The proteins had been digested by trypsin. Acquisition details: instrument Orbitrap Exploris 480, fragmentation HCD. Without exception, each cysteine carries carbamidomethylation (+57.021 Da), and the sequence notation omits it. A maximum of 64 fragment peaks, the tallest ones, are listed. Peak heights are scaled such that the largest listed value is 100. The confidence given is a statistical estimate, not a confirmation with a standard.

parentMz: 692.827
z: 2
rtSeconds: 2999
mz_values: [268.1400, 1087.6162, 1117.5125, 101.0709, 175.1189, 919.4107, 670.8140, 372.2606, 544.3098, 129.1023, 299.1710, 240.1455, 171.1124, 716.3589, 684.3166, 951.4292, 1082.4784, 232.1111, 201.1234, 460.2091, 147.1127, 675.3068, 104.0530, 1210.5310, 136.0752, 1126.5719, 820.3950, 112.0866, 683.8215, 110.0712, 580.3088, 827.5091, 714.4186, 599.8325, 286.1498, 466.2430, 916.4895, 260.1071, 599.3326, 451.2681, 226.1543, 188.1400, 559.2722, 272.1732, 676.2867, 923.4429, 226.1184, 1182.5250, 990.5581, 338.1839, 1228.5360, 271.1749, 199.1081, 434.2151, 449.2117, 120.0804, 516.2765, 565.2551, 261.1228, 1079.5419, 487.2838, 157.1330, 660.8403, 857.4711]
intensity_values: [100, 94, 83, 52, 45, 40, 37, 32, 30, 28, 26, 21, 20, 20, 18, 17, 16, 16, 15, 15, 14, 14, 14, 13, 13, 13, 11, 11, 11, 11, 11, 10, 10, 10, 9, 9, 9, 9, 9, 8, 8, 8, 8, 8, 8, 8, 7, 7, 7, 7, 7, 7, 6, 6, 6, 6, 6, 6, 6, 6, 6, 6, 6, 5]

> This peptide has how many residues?
11 residues in total.

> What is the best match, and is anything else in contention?
(-17.03)-QRPTPEQMMQR, near certain

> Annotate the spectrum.
  268.1400 b2
  1117.5125 y9
  101.0709 imm(Q)
  175.1189 y1
  919.4107 y7
  240.1455 a2
  171.1124 internal PT-CO
  684.3166 precursor-NH3(2+)
  951.4292 b8
  1082.4784 b9
  232.1111 internal QM-CO
  460.2091 y7(2+)
  675.3068 b6-NH3
  104.0530 imm(M)
  1210.5310 b10
  820.3950 b7
  112.0866 imm(R-NH3)
  683.8215 precursor-H2O(2+)
  286.1498 y2-NH3
  466.2430 b4
  260.1071 internal QM
  676.2867 y5-NH3
  923.4429 a8
  199.1081 internal PT
  434.2151 y3
  449.2117 b4-NH3
  565.2551 y4

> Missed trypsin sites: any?
Missed sites: 0.